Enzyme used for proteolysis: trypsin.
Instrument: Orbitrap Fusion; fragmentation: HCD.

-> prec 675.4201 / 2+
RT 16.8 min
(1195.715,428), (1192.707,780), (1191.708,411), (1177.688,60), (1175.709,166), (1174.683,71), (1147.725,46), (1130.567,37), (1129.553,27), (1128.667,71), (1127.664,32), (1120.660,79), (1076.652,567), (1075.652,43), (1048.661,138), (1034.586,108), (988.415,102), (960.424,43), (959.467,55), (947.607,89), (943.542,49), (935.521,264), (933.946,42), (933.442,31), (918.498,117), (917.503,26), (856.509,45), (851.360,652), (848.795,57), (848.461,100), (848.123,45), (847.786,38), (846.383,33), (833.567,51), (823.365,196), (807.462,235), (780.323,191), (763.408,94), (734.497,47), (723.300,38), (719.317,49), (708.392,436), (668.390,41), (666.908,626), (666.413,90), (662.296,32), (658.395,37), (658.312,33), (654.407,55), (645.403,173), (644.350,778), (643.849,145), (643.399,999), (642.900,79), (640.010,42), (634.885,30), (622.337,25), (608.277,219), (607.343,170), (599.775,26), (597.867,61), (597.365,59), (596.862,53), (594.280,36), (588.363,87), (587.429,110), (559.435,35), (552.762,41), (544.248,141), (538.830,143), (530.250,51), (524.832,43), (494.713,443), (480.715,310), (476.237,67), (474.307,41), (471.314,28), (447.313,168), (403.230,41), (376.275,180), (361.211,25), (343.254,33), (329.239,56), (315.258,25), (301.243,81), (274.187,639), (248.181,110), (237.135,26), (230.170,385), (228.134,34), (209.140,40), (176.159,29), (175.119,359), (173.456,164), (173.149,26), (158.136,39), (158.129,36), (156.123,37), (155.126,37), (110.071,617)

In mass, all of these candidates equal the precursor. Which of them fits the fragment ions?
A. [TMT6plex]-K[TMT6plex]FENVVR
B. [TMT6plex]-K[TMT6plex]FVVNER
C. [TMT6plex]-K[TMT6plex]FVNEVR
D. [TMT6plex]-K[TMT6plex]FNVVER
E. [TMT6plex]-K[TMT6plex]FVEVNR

Candidate C, [TMT6plex]-K[TMT6plex]FVNEVR.

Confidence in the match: 0.99
Annotation:
mz,ion
274.19,y2+
666.91,precursor-NH3++
1076.65,b5+
230.17,cleaved tag
175.12,y1+
1175.71,b6+
538.83,b5++
1048.66,a5+
587.43,b1+
763.41,y6+
666.41,precursor-H2O++
947.61,b4+
588.36,b6++
833.57,b3+
734.50,b2+
1147.73,a6+
403.23,y3+
474.31,b4++
559.44,a1+
Likely interfering peptide: [TMT6plex]-MDC[Carbamidomethyl]SGAHVQVTC[Carbamidomethyl]AK[TMT6plex] [z=3] - y1+ 376.28, y2+ 447.31, b2+ 476.24, y3+ 607.34, y4+ 708.39, b4+ 723.30, b5+ 780.32, y5+ 807.46, b6+ 851.36, y6+ 935.52, b7+ 988.42, y7+ 1034.59